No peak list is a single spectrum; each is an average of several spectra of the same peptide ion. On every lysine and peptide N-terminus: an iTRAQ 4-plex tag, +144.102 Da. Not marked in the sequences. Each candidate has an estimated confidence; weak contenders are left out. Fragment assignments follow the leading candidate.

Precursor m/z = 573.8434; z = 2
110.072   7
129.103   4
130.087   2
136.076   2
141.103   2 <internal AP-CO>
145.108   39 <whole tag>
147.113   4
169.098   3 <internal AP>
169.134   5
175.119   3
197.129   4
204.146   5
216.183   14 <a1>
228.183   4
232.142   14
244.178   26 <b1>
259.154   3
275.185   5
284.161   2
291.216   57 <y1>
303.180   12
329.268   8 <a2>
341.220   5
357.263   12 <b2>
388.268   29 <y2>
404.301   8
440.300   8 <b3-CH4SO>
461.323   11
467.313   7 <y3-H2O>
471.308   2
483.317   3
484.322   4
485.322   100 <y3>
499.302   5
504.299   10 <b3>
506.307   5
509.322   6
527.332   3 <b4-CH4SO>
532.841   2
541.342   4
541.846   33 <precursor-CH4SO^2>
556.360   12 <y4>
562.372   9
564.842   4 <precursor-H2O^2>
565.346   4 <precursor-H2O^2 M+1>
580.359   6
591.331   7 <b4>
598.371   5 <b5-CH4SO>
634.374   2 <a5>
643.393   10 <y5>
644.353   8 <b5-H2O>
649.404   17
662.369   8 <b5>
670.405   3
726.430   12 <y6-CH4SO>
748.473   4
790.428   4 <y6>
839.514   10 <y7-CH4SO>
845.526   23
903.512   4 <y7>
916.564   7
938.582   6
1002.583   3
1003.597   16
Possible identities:
1. VIM[Oxidation]SAPPK	firm, 99%
Order not shown by the fragments: none

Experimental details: Species: Plasmodium falciparum. Fragmentation technique: HCD.